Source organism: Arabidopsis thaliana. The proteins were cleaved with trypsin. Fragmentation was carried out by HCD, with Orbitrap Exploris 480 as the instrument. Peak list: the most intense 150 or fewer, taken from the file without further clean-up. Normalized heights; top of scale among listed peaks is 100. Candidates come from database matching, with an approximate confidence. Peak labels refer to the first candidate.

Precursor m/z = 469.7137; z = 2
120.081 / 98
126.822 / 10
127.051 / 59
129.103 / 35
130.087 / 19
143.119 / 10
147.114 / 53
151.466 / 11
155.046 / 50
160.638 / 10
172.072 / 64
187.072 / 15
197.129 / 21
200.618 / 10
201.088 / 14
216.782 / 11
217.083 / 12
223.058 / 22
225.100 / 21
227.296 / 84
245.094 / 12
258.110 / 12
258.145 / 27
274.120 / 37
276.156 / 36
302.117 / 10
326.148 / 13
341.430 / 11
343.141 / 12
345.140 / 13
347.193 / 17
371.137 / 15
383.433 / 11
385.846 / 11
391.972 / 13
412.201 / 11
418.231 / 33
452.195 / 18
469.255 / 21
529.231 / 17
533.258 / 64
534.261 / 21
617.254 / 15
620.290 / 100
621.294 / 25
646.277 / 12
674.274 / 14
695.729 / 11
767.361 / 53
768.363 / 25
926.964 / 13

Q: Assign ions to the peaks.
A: y1 (147.11), y2 (276.16), y3 (347.19), y4 (418.23), y5 (533.26), y6 (620.29), y7 (767.36), b2 (172.07), y1-H2O (129.10), y1-NH3 (130.09), y2-H2O (258.15), b2-NH3 (155.05), b3-NH3 (302.12), int(DA) (187.07), int(AE) (201.09), int(DAA) (258.11), int(SDAA) (345.14), imm F (120.08), y5 iso1 (534.26), y6 iso1 (621.29), y7 iso1 (768.36)

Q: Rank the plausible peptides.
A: GNFSDAAEK
Estimated confidence: near certain, 99%